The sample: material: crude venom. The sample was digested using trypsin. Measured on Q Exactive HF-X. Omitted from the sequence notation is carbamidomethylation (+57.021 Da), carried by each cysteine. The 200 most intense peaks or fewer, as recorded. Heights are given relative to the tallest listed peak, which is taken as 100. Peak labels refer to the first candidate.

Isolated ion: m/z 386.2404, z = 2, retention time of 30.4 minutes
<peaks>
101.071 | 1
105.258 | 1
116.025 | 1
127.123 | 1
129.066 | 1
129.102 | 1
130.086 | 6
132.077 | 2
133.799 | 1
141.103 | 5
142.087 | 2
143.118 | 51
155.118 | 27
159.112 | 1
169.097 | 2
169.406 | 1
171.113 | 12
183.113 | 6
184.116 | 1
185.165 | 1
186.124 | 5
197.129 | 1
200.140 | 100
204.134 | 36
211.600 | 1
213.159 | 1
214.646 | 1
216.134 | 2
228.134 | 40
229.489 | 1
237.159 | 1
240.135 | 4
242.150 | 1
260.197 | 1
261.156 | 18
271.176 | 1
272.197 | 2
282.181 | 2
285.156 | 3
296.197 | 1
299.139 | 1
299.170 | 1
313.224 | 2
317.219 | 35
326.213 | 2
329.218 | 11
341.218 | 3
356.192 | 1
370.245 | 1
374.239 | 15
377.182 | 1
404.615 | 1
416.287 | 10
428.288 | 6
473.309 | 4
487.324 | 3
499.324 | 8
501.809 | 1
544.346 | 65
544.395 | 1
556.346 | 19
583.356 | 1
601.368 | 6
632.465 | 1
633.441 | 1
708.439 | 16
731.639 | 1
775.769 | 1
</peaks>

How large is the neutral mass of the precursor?
Mass (neutral) 770.466 Da, computed as (m/z − 1.00728) × 2.

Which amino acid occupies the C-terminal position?
The residue is glycine (G).

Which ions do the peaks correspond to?
| m/z | ion |
|---|---|
| 200.140 | a(3) |
| 544.346 | y(6) |
| 143.118 | a(2) |
| 228.134 | b(3) |
| 317.219 | y(3) |
| 374.239 | y(4) |
| 171.113 | b(2) |
| 601.368 | y(7) |
| 186.124 | int(GK) |
| 487.324 | y(5) |
| 285.156 | b(4) |
| 583.356 | b(7) |

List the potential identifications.
#1 AVGGLGKLG: firm, 99%

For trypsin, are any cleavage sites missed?
The missed-cleavage count is 1, with no cut after K7.

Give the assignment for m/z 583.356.
At m/z 583.356: b(7), corresponding to the first 7 residues (AVGGLGK), charge 1+.